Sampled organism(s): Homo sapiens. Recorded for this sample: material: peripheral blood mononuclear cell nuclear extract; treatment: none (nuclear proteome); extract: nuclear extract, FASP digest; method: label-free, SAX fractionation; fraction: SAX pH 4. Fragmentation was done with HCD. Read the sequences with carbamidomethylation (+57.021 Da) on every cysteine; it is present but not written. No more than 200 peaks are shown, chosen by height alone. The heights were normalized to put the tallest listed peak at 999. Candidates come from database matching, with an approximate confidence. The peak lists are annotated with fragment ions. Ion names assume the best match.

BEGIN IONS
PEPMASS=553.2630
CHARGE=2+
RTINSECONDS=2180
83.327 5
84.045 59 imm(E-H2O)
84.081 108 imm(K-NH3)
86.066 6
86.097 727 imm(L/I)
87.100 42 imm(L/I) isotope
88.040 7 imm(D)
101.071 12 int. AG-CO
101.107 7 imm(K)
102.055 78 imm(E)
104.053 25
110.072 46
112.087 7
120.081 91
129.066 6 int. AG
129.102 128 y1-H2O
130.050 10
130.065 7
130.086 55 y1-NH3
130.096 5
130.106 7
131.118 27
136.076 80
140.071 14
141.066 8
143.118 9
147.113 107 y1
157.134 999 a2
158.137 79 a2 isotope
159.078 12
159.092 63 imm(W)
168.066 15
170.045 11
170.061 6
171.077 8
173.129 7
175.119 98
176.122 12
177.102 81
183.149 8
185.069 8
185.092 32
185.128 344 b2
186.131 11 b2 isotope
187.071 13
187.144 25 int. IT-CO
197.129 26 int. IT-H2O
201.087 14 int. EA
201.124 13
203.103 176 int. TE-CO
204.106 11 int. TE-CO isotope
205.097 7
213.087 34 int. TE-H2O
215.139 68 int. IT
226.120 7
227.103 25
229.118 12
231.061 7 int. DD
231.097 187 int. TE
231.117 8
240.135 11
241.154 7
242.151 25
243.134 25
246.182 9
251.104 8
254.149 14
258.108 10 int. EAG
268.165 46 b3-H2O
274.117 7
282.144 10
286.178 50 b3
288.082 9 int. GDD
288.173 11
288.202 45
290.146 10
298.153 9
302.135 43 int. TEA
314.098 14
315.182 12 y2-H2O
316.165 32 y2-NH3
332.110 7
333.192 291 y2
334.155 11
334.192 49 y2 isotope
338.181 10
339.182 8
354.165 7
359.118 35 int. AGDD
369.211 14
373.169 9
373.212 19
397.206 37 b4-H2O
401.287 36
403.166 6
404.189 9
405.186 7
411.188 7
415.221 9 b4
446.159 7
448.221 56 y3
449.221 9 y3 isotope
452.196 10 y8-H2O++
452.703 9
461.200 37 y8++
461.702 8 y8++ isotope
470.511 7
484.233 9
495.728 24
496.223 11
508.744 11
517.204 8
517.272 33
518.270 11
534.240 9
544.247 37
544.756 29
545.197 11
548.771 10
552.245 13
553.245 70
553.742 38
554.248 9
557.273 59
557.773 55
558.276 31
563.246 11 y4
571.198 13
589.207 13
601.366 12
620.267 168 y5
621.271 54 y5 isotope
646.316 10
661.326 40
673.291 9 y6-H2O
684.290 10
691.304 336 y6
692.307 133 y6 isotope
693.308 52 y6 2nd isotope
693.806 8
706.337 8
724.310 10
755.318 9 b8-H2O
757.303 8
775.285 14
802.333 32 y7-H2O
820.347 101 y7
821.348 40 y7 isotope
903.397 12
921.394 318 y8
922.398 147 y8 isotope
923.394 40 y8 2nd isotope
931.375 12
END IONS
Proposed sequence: AITEAGDDWK
Assignment confidence: very strong
Other candidates: none found
Mods: none
Monoisotopic mass: 1104.5088 Da
Precursor mass error: +2.4 ppm
Protein match: Nuclear pore complex protein Nup160 (NUP160, Q12769)
Neutral mass: 1104.511 Da
Stretches of unproven order: A1-I2